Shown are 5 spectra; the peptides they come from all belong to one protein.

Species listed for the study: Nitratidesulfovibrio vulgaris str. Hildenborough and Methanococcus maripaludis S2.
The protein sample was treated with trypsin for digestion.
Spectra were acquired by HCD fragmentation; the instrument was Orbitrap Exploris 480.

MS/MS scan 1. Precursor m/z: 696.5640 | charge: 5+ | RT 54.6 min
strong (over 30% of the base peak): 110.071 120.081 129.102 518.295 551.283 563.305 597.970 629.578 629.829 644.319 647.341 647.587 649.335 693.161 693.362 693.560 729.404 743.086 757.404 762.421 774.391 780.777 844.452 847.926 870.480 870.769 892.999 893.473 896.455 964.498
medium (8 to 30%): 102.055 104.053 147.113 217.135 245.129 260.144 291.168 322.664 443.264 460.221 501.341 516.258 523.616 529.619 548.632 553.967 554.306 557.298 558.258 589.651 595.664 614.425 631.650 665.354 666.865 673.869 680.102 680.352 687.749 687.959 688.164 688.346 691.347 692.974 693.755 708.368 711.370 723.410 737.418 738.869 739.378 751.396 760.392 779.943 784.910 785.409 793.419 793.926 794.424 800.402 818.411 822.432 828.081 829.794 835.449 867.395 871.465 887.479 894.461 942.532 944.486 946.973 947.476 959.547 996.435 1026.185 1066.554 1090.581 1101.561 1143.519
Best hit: VRMEQIIKEMAKETPFAEFVHAMLMGGLGSK
Conf.: 99%
Could also be: -
Interpreted peaks: E immonium = 102.055; M immonium = 104.053; H immonium = 110.071; b2-17^2+ = 120.081; y1-18 = 129.102; y1 = 147.113; PF-28 internal = 217.135; PF internal = 245.129; y3 = 291.168; b5^2+ = 322.664; y5-18 = 443.264; KEMA internal = 460.221; b4 = 516.258; y6 = 518.295; b13^3+ = 529.619; y11^2+ = 551.283; b14^3+ = 563.305; y17^3+ = 597.970; y18^3+ = 631.650; b5 = 644.319; y7 = 649.335; b11^2+ = 665.354; PFAEFV internal = 691.347; p-17^5+ = 693.161; p-17^5+ 13C = 693.362; p-17^5+ 13C2 = 693.560; p-17^5+ 13C3 = 693.755; b18^3+ = 711.370; b12^2+ = 729.404; y14^2+ = 738.869; b6 = 757.404; b19^3+ = 760.392; y8 = 762.421; y15^2+ = 774.391; b13-18^2+ = 784.910; b13-17^2+ = 785.409; b20^3+ = 793.419; b13^2+ = 793.926; b13^2+ 13C = 794.424; b14-18^2+ = 835.449; b14^2+ = 844.452; y16^2+ = 847.926; b7 = 870.480; y17^2+ = 896.455; y18^2+ = 946.973; y10-17 = 947.476; y10 = 964.498; b18^2+ = 1066.554; y11 = 1101.561
Probably co-isolated: MKYLTDDEFINTKVPEIINKMESELGALIK (5+, m/z 697.37): b2 = 260.144; y5 = 501.341; y6 = 614.425; b7 = 867.395; y9 = 959.547; b8 = 996.435; y10 = 1090.581

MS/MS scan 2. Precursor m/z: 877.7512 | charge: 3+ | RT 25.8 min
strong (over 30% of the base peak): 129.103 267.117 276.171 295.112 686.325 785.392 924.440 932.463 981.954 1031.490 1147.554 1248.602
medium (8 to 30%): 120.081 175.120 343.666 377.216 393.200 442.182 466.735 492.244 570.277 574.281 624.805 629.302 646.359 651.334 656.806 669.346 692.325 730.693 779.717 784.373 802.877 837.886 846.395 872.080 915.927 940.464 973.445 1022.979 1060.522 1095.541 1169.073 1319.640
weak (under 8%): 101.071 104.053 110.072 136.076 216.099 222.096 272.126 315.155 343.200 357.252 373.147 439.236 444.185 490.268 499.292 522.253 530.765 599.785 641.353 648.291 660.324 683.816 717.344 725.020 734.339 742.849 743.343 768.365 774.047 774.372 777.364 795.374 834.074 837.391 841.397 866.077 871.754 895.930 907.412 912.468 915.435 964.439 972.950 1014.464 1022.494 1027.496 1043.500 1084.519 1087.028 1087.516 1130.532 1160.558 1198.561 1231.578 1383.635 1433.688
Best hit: MYFKVDGVSGNNATSQFVGHDTTR
Conf.: 99%
Could also be: -
Interpreted peaks: Q immonium = 101.071; M immonium = 104.053; H immonium = 110.072; F immonium = 120.081; Y immonium = 136.076; y1 = 175.120; SQ internal = 216.099; a2 = 267.117; VDG internal = 272.126; y2 = 276.171; b2 = 295.112; y5^2+ = 315.155; KVD internal = 343.200; y6^2+ = 343.666; SGNN internal = 373.147; y3 = 377.216; y7^2+ = 393.200; YFK internal = 439.236; b3 = 442.182; y8^2+ = 466.735; FKVD internal = 490.268; y4 = 492.244; y9-17^2+ = 522.253; y9^2+ = 530.765; b4 = 570.277; y10^2+ = 574.281; b11^2+ = 599.785; y11^2+ = 624.805; y5 = 629.302; a5 = 641.353; b12-17^2+ = 648.291; b5-18 = 651.334; b12^2+ = 656.806; y12^2+ = 660.324; b5 = 669.346; b13-17^2+ = 683.816; y6 = 686.325; b13^2+ = 692.325; y13^2+ = 717.344; y21^3+ = 730.693; b14-17^2+ = 734.339; b14^2+ = 742.849; y7-17 = 768.365; y14^2+ = 774.372; b15-18^2+ = 777.364; y22^3+ = 779.717; b6 = 784.373; y7 = 785.392; y15^2+ = 802.877; y23^3+ = 834.074; y16-18^2+ = 837.391; y16-17^2+ = 837.886; b7 = 841.397; y16^2+ = 846.395; p-18^3+ = 871.754; p-17^3+ = 872.080; y17^2+ = 895.930; a8 = 912.468; y8-17 = 915.435; y18-17^2+ = 915.927; y18^2+ = 924.440; y8 = 932.463; b8 = 940.464; y19-18^2+ = 972.950; y19^2+ = 981.954; y20-17^2+ = 1022.979; b9 = 1027.496; y20^2+ = 1031.490; y9-17 = 1043.500; y9 = 1060.522; b10 = 1084.519; y21-17^2+ = 1087.028; y21^2+ = 1095.541; y10-17 = 1130.532; y10 = 1147.554; y22-17^2+ = 1160.558; y22^2+ = 1169.073; b11 = 1198.561; y11-17 = 1231.578; y11 = 1248.602; y12 = 1319.640; b13 = 1383.635; y13 = 1433.688

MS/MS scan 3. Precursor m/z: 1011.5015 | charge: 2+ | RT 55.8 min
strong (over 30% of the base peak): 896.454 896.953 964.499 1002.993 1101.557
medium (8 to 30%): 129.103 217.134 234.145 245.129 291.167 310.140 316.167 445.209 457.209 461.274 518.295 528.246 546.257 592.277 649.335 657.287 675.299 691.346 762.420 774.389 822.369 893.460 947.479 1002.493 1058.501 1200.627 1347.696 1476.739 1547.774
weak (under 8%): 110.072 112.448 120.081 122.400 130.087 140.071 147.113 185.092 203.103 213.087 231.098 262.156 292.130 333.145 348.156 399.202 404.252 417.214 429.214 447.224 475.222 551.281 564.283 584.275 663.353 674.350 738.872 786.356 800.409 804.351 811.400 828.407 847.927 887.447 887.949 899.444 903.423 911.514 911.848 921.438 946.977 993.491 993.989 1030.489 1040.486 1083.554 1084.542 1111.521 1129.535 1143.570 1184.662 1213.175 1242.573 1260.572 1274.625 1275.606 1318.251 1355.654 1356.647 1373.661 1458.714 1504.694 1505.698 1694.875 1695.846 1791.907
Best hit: ETPFAEFVHAMLMGGLGSK
Conf.: 99%
Could also be: -
Interpreted peaks: H immonium = 110.072; F immonium = 120.081; y1-18 = 129.103; y1-17 = 130.087; y1 = 147.113; a2 = 203.103; b2-18 = 213.087; PF-28 internal = 217.134; b2 = 231.098; y2 = 234.145; PF internal = 245.129; y3 = 291.167; b3-18 = 310.140; PFA internal = 316.167; FAE internal = 348.156; y4 = 404.252; TPFA internal = 417.214; PFAE internal = 445.209; a4 = 447.224; b4-18 = 457.209; y5 = 461.274; b4 = 475.222; y6 = 518.295; b5-18 = 528.246; b5 = 546.257; y11^2+ = 551.281; PFAEF internal = 592.277; y7 = 649.335; b6-18 = 657.287; y13^2+ = 674.350; b6 = 675.299; PFAEFV internal = 691.346; y14^2+ = 738.872; y8 = 762.420; y15^2+ = 774.389; b7-18 = 804.351; b7 = 822.369; y16^2+ = 847.927; y17-18^2+ = 887.447; y17-18^2+ 13C = 887.949; y9 = 893.460; y17^2+ = 896.454; y17^2+ 13C = 896.953; b8-18 = 903.423; b8 = 921.438; y18^2+ = 946.977; y10-17 = 947.479; y10 = 964.499; p-18^2+ = 1002.493; p-17^2+ = 1002.993; b9-18 = 1040.486; b9 = 1058.501; y11-18 = 1083.554; y11 = 1101.557; b10-18 = 1111.521; b10 = 1129.535; y12 = 1200.627; b11-18 = 1242.573; b11 = 1260.572; y13 = 1347.696; b12-18 = 1355.654; b12-18 13C = 1356.647; b12 = 1373.661; y14 = 1476.739; b13 = 1504.694; b13 13C = 1505.698; y15 = 1547.774; y17 = 1791.907

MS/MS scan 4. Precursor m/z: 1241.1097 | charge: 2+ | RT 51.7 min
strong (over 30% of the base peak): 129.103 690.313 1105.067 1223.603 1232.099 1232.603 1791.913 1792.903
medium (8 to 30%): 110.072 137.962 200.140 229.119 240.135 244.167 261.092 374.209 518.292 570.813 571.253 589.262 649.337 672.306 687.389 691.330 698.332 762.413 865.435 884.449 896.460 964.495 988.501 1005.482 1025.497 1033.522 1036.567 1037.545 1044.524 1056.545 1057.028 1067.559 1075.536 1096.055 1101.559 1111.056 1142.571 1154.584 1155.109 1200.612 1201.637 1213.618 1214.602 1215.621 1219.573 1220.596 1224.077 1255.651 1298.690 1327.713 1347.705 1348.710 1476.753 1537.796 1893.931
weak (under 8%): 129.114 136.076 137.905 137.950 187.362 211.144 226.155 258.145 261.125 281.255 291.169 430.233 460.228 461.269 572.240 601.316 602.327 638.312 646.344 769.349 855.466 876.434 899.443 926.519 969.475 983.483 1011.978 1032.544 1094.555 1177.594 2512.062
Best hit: EMAKETPFAEFVHAMLMGGLGSK
Conf.: 99%
Could also be: -
Interpreted peaks: H immonium = 110.072; y1-18 = 129.103; LGS-18 internal = 240.135; LGS internal = 258.145; b2 = 261.092; y3 = 291.169; AKET internal = 430.233; b4 = 460.228; y5 = 461.269; y6 = 518.292; b5-18 = 571.253; b5-17 = 572.240; b5 = 589.262; y7 = 649.337; b6-18 = 672.306; b6 = 690.313; y8 = 762.413; b7-18 = 769.349; y9-17 = 876.434; y17^2+ = 896.460; y10 = 964.495; b9 = 1005.482; y20^2+ = 1075.536; y11 = 1101.559; y21^2+ = 1111.056; y12 = 1200.612; p-18^2+ = 1232.099; p-17^2+ = 1232.603; y13 = 1347.705; y13 13C = 1348.710; y14 = 1476.753; y17 = 1791.913; y17 13C = 1792.903

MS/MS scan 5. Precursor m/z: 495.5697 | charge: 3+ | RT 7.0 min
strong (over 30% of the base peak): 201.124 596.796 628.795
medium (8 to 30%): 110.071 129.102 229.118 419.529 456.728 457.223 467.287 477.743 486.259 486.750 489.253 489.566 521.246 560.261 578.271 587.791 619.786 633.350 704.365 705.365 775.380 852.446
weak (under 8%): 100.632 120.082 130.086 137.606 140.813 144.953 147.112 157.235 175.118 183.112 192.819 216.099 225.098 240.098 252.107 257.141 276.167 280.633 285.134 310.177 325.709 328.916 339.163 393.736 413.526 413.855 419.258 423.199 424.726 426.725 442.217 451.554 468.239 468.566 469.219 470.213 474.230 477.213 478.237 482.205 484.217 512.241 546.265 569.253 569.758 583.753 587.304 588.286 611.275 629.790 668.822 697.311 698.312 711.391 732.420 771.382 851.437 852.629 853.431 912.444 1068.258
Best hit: DLTNEHSKHM(+15.99)TR
Conf.: 99%
Could also be: -
Interpreted peaks: H immonium = 110.071; y1 = 175.118; a2 = 201.124; TN internal = 216.099; HS internal = 225.098; b2 = 229.118; y2 = 276.167; y4^2+ = 280.633; y10^3+ = 419.529; y3 = 423.199; y7-64^2+ = 424.726; y7^2+ = 456.728; y11^3+ = 457.223; p-18^3+ = 489.566; y8-18^2+ = 512.241; y8^2+ = 521.246; y4 = 560.261; y9-17^2+ = 569.758; y9^2+ = 578.271; y10-64^2+ = 596.796; y10-18^2+ = 619.786; y10^2+ = 628.795; y6-64 = 711.391; y6 = 775.380; y7 = 912.444

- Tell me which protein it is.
  Small ribosomal subunit protein eS1 (rps3ae, Q6LZG0, Methanococcus maripaludis).

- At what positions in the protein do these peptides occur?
  DLTNEHSKHMTR (60-71), MYFKVDGVSGNNATSQFVGHDTTR (72-95), VRMEQIIKEMAKETPFAEFVHAMLMGGLGSK (145-175), EMAKETPFAEFVHAMLMGGLGSK (153-175), ETPFAEFVHAMLMGGLGSK (157-175).

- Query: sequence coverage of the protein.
  Of the 225 residues in the protein, the peptides cover 67, or 30%.